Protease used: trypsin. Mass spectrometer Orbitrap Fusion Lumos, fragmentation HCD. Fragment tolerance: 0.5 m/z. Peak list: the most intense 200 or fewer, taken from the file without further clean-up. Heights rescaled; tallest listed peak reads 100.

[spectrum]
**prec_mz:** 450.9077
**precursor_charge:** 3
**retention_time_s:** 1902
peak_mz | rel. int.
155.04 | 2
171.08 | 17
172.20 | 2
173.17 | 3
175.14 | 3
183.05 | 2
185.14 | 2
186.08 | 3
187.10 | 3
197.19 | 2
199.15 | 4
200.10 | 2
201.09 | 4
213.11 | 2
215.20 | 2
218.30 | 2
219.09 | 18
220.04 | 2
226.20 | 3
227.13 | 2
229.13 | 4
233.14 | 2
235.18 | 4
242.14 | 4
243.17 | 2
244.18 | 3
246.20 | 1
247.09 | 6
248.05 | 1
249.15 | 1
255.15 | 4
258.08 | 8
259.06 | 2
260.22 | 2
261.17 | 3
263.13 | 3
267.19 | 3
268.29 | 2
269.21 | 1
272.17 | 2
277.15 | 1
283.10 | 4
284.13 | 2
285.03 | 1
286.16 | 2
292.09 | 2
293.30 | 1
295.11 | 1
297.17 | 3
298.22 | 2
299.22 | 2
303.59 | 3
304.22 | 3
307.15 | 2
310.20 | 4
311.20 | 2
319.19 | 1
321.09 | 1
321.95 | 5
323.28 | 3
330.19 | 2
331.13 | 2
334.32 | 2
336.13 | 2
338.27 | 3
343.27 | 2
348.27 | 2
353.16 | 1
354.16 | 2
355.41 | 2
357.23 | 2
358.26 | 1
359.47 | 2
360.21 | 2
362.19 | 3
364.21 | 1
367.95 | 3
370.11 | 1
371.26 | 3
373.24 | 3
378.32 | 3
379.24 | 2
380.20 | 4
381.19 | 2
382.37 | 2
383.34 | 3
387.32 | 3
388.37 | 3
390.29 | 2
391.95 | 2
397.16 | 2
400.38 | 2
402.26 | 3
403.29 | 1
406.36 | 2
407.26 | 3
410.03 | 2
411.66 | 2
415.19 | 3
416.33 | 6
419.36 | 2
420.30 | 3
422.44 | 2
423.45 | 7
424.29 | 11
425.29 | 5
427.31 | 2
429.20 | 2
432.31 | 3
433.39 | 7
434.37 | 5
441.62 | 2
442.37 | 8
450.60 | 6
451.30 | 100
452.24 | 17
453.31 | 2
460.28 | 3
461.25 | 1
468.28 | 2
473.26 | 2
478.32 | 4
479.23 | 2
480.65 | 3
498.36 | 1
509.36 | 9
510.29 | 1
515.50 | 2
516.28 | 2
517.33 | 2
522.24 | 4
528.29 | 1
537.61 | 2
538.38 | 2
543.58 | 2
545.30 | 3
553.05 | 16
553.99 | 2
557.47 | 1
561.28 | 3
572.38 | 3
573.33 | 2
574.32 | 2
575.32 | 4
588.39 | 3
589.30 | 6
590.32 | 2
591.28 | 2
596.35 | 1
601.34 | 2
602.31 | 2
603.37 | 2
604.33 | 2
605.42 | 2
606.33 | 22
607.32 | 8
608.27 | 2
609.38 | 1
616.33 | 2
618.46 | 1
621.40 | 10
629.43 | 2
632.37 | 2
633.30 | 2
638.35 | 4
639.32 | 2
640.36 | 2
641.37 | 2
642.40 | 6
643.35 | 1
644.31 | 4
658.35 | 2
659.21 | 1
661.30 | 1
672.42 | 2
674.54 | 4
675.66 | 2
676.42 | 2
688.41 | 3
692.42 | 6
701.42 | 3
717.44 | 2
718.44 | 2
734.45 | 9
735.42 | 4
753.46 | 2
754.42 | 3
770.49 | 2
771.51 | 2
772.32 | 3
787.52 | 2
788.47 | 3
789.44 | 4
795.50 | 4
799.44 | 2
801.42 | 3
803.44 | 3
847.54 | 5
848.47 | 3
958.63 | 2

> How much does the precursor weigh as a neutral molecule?
1349.701 Da; that is (m/z − 1.00728) times 3.

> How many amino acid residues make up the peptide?
Length: 13 residues.

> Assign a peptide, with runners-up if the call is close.
DMSGLLKPGAAYK, probability 98%

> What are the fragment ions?
310.20 (y2); 381.19 (y3); 606.33 (y6); 734.45 (y7); 367.95 (y7²⁺); 847.54 (y8); 424.29 (y8²⁺); 553.05 (y11²⁺); 618.46 (y12²⁺); 247.09 (b2); 229.13 (b2-H2O); 219.09 (a2); 509.36 (y5 or y10²⁺); 607.32 (y6 M+1); 735.42 (y7 M+1); 848.47 (y8 M+1)

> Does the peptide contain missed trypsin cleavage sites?
It has none.

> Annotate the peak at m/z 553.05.
Identity of m/z 553.05: y11²⁺ - the last 11 residues (SGLLKPGAAYK), charge 2+.